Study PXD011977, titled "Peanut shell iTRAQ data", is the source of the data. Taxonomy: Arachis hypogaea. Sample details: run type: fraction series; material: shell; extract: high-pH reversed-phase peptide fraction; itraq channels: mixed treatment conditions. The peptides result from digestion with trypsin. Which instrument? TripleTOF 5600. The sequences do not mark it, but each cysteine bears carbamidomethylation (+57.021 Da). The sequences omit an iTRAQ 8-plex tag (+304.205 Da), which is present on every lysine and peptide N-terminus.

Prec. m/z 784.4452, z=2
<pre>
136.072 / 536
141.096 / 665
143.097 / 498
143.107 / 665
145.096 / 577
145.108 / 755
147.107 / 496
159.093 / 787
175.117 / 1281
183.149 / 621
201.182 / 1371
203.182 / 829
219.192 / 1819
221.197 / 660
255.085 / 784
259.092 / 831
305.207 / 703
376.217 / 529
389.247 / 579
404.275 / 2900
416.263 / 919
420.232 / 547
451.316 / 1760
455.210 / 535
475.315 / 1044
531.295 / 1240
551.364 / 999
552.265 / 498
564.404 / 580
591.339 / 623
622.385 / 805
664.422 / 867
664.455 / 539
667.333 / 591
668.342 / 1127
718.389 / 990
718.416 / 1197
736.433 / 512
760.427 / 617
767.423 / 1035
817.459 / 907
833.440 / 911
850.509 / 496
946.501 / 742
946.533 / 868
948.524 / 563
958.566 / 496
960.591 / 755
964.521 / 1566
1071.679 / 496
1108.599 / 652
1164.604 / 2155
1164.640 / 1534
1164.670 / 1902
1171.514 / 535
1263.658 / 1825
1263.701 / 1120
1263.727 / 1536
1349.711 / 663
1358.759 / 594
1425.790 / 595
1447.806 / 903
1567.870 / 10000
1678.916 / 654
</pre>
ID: VAFIDTVETLR (prob. 99%)
Molecular formula: C64[13C]7H118N17[15N]O21
Calculated monoisotopic mass: 1566.8924 Da
Share of listed intensity explained: 17%
Cleavages seen: 7 of 10
Observed mass: 1566.876 Da
Stretches of unproven order: T6-E8, T9-L10
Matched peaks:
ion	m/z
y1	175.117
y3	389.247
y6	718.416
y7	833.440
y8	946.533
y10	1164.640
b1	404.275
b2	475.315
b3	622.385
b5	850.509